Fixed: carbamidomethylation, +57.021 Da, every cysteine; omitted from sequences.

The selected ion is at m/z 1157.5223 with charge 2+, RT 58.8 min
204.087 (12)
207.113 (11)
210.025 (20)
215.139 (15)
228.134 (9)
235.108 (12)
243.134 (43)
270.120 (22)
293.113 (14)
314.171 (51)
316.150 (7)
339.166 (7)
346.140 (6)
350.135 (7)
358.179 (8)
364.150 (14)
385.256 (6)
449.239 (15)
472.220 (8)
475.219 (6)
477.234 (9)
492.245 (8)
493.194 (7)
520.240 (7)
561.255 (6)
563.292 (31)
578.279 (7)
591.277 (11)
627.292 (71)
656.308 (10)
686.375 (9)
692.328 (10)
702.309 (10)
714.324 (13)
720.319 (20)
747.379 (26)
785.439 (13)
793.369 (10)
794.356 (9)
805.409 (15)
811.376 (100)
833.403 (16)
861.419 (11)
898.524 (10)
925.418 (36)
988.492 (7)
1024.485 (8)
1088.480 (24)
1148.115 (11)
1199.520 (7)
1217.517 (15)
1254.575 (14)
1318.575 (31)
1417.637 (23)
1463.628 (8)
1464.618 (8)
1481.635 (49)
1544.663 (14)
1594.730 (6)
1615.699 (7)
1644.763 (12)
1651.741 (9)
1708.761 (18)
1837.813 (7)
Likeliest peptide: LEAYEGGIYTEYNPSPM(ox)INH 70% or LEAYEGGIYTEYNPSP(ox)MINH 25%
Localization is not certain.
Species: Porites lobata; Observed mass: 2313.030 Da
Annotated peaks for the first candidate:
mz,ion
811.376,y7
627.292,y5
314.171,b3
1481.635,y12
243.134,b2
925.418,y8
1318.575,y11
563.292,y5-64
747.379,y7-64
1088.480,y9
1417.637,y12-64
270.120,y2
720.319,b7
1708.761,y15
833.403,b8
805.409,a8
1217.517,y10
449.239,a4
215.139,a2
293.113,int YE
364.150,int EAY
1254.575,y11-64
714.324,y6
235.108,int AY
1644.763,y15-64
861.419,y8-64
207.113,int AY-28
656.308,int PSPM(ox)IN
692.328,a7
702.309,b7-18
793.369,y7-18
477.234,b4
1651.741,y14
794.356,y7-17
228.134,int IN
358.179,int PM(ox)I
472.220,int PM(ox)IN
1464.618,y12-17
1024.485,y9-64
1463.628,y12-18
1837.813,y16
350.135,int YEG
1199.520,y10-18
493.194,int EAYE
1594.730,y13
346.140,int EAY-18

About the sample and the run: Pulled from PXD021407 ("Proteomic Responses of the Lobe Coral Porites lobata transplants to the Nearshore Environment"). The analysed material came from Porites lobata. Conditions of this sample: material: coral fragment; extract: host S9 post-mitochondrial protein fraction, tryptic digest. Protein digestion was performed with trypsin. Peptides were fragmented with HCD and the spectra were recorded on Q Exactive.